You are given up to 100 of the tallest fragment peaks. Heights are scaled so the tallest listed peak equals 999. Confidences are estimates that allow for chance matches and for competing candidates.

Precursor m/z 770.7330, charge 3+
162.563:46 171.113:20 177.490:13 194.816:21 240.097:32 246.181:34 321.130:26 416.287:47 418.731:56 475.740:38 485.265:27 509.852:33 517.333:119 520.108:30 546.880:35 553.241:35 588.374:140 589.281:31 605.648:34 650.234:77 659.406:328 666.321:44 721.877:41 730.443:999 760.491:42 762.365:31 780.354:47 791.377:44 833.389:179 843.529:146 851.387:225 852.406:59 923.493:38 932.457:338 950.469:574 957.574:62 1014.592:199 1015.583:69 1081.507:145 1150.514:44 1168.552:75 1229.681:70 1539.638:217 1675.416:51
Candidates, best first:
#1 EQASHLGGAVMSGAGNIAAATGLVK (99%)
Modifications: none; Calculated monoisotopic mass: 2309.1798 Da; Error: -1.1 ppm; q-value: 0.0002; Neutral mass: 2309.177 Da
Peak identities: 246.18 [y2 +VK], 416.29 [y4 +GL], 517.33 [y5 +T], 588.37 [y6 +A], 659.41 [y7 +A], 730.44 [y8 +A], 843.53 [y9 +I], 957.57 [y10 +N], 1014.59 [y11 +G], 1229.68 [y14 +SGA], 553.24 [b5], 666.32 [b6 +L], 780.35 [b8 +GG], 950.47 [b10 +AV], 475.74 [b10++], 1081.51 [b11 +M], 1168.55 [b12 +S], 721.88 [y16-NH3++], 240.10 [b2-H2O], 833.39 [b9-H2O], 932.46 [b10-H2O], 1150.51 [b12-H2O], 171.11 [int LG]

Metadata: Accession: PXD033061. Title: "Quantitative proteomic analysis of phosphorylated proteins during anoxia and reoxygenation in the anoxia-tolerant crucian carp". Species of origin: Carassius carassius. Sample conditions: material: brain; extract: phosphopeptides (TiO2 enrichment). Digestion: trypsin. The peptides were measured on Q Exactive.